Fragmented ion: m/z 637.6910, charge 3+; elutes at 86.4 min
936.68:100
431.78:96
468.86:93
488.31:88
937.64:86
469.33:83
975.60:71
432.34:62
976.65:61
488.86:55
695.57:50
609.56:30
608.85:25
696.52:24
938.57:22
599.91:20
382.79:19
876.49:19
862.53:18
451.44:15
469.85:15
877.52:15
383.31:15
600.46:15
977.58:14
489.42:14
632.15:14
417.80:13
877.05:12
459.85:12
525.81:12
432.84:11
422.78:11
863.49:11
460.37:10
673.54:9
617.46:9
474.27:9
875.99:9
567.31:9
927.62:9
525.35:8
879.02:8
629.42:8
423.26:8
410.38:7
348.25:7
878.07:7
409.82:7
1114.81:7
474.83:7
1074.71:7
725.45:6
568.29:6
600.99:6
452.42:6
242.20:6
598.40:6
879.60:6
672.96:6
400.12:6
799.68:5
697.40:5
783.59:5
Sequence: [TMTpro]-RFSAATYLMDK[TMTpro], 0.90
Modifications: a TMTpro tag on the N-terminus and a TMTpro tag on K11; Elemental formula: C74[13C]14H141N17[15N]4O23S; Monoisotopic mass: 1910.0581 Da; Error: -3.6 ppm; Explained intensity: 11%; Bonds covered: 4 of 10; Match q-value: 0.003; Source protein: Rab3 GTPase-activating protein non-catalytic subunit (RAB3GAP2, Q9H2M9); Protein positions: 1065-1075
Labelled peaks: 451.44: y1, 1074.71: y6, 608.85: y8++, 695.57: b3, 348.25: b3++, 673.54: b9++, 410.38: b5-H2O++, 632.15: precursor-H2O+++, 452.42: y1 13C, 696.52: b3 13C

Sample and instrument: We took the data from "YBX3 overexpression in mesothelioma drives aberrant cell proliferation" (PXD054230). The sample originates from Homo sapiens. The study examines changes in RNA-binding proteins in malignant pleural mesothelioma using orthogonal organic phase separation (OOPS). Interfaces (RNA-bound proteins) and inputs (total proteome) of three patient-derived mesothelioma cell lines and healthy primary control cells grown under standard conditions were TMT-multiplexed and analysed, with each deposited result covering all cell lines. Enzymatic digestion was performed using trypsin. Acquisition: CID on Orbitrap Fusion Lumos. Fragments were measured at unit resolution, so match them within 0.5 m/z.